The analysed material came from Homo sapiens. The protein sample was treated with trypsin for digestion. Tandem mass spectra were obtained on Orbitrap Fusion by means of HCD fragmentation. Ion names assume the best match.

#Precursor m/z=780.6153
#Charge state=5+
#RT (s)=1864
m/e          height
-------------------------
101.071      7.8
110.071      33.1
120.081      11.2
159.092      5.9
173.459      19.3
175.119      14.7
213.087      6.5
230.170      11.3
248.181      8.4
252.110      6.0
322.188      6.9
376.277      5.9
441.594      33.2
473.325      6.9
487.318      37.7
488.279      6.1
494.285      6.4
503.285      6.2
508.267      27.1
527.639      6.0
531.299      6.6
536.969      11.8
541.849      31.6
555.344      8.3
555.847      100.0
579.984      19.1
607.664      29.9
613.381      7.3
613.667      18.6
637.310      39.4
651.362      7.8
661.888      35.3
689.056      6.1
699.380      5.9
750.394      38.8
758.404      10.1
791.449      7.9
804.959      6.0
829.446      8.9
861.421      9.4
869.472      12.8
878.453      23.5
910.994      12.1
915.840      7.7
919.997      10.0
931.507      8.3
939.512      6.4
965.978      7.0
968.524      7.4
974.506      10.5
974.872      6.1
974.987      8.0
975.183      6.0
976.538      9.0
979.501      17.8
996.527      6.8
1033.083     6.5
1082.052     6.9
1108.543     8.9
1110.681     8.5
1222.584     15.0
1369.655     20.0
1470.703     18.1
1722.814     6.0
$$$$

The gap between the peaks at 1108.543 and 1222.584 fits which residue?
A difference of 114.041 is observed; it matches asparagine (N), residue mass 114.043.

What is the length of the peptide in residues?
Peptide length = 28 residues.

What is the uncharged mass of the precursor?
The calculation (m/z − 1.00728) × 5 returns 3898.040 Da.

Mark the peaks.
y1 175.119, y2 322.188, y3 508.267, y4 637.310, y5 750.394, y6 878.453, y7 979.501, y8 1108.543, y9 1222.584, y10 1369.655, y11 1470.703, b2 503.285, b4^2 487.318, b5 1110.681, b5^2 555.847, b7^2 661.888, b7^3 441.594, b9^3 494.285, b10^2 804.959, b10^3 536.969, b11^2 869.472, b11^3 579.984, b12^2 919.997, b12^3 613.667, b13^2 976.538, b13^3 651.362, b14^2 1033.083, b14^3 689.056, y15-NH3^2 965.978, b12-H2O^2 910.994, int PN[Deamidated] 213.087, int NH 252.110, imm Q 101.071, imm H 110.071, imm F 120.081, imm W 159.092, tag ion 230.170

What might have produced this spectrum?
  [TMT6plex]-C[Carbamidomethyl]IIK[TMT6plex]HPN[Deamidated]GTQETILLNHTFNETQIEWFR - 0.98

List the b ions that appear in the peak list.
b2, b4, b5, b7, b9, b10, b11, b12, b13 and b14.

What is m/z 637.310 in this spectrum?
m/z 637.310 represents y4, namely the last 4 residues (EWFR), charge 1+.

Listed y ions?
y1, y2, y3, y4, y5, y6, y7, y8, y9, y10 and y11.